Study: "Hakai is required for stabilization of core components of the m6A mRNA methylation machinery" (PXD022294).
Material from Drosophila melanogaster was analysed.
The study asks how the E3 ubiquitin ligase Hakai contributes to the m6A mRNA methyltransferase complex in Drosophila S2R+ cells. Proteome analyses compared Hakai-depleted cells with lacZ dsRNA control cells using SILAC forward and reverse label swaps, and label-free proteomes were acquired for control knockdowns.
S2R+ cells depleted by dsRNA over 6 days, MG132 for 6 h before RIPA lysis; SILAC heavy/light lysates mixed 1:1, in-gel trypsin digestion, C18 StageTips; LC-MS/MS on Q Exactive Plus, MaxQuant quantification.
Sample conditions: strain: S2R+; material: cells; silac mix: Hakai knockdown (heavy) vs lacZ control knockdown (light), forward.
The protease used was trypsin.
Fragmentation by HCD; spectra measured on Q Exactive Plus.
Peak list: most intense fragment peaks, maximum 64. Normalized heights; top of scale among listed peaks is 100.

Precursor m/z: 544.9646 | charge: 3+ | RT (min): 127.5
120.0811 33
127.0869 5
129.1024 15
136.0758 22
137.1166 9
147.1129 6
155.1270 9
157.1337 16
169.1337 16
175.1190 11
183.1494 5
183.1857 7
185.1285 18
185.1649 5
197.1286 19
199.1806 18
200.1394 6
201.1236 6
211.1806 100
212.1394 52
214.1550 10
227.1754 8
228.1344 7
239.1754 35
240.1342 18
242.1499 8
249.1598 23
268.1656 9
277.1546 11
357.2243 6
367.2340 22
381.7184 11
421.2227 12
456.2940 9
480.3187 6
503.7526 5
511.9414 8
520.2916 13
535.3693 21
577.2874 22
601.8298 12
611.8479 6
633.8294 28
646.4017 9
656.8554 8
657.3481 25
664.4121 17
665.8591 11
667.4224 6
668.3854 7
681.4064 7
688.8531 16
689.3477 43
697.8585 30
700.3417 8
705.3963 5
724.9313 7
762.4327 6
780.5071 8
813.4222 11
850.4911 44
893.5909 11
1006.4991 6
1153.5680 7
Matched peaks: 175.12 is y1; 421.22 is y3; 520.29 is y4; 762.43 is y6; 381.72 is y6++; 1006.50 is y8; 503.75 is y8++; 1153.57 is y9; 577.29 is y9++; 633.83 is y10++; 697.86 is y11++; 239.18 is b2; 367.23 is b3; 480.32 is b4; 357.22 is y3-CH4SO; 456.29 is y4-CH4SO; 601.83 is y10-CH4SO++; 665.86 is y11-CH4SO++; 688.85 is y11-H2O++; 689.35 is y11-NH3++; 211.18 is a2; 214.16 is internal LQ-CO; 242.15 is internal LQ; 120.08 is imm(F)
Match: [Delta:H(2)C(2)]-VLQLFEDNKVVM[Oxidation]R
Confidence in the match: 75%
Next best: something unlisted, probability 25%